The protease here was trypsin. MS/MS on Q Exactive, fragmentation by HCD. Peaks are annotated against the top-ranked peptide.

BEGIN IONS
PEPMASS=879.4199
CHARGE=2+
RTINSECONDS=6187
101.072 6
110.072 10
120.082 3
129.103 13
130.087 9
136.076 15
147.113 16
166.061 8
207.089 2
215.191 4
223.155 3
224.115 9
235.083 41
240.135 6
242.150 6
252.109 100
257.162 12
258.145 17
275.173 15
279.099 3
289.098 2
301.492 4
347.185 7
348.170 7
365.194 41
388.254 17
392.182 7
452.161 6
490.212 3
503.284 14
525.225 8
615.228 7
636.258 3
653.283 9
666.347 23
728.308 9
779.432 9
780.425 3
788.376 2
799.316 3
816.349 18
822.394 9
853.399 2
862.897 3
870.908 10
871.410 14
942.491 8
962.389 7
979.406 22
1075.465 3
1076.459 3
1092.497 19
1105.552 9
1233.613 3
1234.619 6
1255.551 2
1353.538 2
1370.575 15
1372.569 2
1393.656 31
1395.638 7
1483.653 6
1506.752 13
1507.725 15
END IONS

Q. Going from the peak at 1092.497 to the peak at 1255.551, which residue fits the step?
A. Observed 163.054, residue mass 163.063, matched to tyrosine (Y).

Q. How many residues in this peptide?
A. It has 13 residues.

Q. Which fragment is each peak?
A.
147.113  y1
275.173  y2
388.254  y3
503.284  y4
666.347  y5
779.432  y6
942.491  y7
1105.552  y8
1233.613  y9
1393.656  y10
1506.752  y11
822.394  y12^2
252.109  b2
365.194  b3
525.225  b4
653.283  b5
816.349  b6
979.406  b7
490.212  b7^2
1092.497  b8
1255.551  b9
1370.575  b10
1483.653  b11
129.103  y1-18
130.087  y1-17
257.162  y2-18
258.145  y2-17
235.083  b2-17
347.185  b3-18
348.170  b3-17
636.258  b5-17
799.316  b6-17
962.389  b7-17
1075.465  b8-17
1353.538  b10-17
224.115  a2
870.908  parent-17^2
242.150  internal-LQ
279.099  internal-YD
289.098  internal-C[+57.0215]Q
392.182  internal-IYD
452.161  internal-C[+57.0215]QY
615.228  internal-C[+57.0215]QYY
101.072  immonium Q
110.072  immonium H
136.076  immonium Y
871.410  parent-17^2 M+1
1076.459  b8-17 M+1

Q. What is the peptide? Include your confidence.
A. NHIC[+57.0215]QYYIYDLQK
Posterior probability: 99%
Also possible: none

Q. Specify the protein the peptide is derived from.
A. Structural maintenance of chromosomes protein (SMC4, Q8AWB9, Gallus gallus), residues 291 to 303.

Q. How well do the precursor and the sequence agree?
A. The expected m/z is 879.4194, making the error +0.5 ppm.